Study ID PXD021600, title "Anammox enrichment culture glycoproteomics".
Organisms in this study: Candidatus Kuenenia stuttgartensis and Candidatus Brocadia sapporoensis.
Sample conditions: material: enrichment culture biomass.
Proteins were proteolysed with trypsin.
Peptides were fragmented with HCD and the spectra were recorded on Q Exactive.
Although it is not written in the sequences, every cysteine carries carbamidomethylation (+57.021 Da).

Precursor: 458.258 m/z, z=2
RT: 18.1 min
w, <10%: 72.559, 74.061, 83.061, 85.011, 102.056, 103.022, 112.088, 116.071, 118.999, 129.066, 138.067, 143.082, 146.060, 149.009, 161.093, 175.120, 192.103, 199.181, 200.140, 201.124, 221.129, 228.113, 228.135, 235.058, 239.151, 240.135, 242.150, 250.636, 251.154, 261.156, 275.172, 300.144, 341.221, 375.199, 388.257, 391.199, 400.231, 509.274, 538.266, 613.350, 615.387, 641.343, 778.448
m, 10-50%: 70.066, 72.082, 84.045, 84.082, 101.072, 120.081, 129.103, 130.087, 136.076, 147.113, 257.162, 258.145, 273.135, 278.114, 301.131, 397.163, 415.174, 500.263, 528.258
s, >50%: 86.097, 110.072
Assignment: HYNILQK (very high, 99%)
Monoisotopic mass: 914.4974 Da
Explained intensity: 78%
Bond coverage: 6 of 6
Measured neutral mass: 914.501 Da
Assigned peaks: 84.05 (immonium Q-NH3); 84.08 (immonium K-NH3); 86.10 (immonium L/I); 101.07 (immonium Q); 110.07 (immonium H); 129.10 (y1-H2O); 130.09 (y1-NH3); 136.08 (immonium Y); 147.11 (y1); 200.14 (internal-NI-CO); 228.14 (internal-NI); 242.15 (internal-LQ); 257.16 (y2-H2O); 258.15 (y2-NH3); 273.14 (a2); 275.17 (y2); 278.11 (internal-YN); 301.13 (b2); 341.22 (internal-NIL); 388.26 (y3); 391.20 (internal-YNI); 397.16 (b3-H2O); 415.17 (b3); 500.26 (a4); 528.26 (b4); 613.35 (a5); 615.39 (y5); 641.34 (b5); 778.45 (y6)